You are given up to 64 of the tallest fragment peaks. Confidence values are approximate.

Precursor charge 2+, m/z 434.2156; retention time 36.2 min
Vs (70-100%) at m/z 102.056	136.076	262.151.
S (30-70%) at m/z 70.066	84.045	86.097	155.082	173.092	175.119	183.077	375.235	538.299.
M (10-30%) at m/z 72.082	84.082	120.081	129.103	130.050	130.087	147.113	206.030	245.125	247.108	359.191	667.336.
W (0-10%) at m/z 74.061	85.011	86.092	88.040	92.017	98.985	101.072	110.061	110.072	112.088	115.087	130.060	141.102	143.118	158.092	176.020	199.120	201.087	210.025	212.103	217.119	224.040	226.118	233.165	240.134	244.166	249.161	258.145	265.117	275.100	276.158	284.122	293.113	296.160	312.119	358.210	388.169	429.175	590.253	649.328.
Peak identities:
175.119	y(1) +R
262.151	y(2) +S
375.235	y(3) +I
538.299	y(4) +Y
667.336	y(5) +E
201.087	b(2) +EA
158.092	y(1)-NH3
245.125	y(2)-NH3
358.210	y(3)-NH3
649.328	y(5)-H2O
183.077	b(2)-H2O
312.119	b(3)-H2O
102.056	a(1)
173.092	a(2)
265.117	int(EY-CO)
293.113	int(EY)
84.045	imm E-H2O
86.097	imm L/I
112.088	imm R-NH3
136.076	imm Y
First choice: EAEYISR
Conf.: 99%
Alternative assignments: n/a
Modified residues: none | Molecular formula: C37H58N10O14 | Calculated monoisotopic mass: 866.4134 Da | Error: +3.7 ppm | Share of listed intensity explained: 56% | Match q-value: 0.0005 | Taxon: Mycolicibacterium smegmatis | Measured neutral mass: 866.417 Da

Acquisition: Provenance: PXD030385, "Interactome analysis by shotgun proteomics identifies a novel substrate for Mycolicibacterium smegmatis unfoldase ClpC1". Origin (species): Mycolicibacterium smegmatis MC2 155. The sample: strain: MC2155; treatment: anti-FLAG co-immunoprecipitation. Enzyme used for proteolysis: trypsin. Recorded on Q Exactive.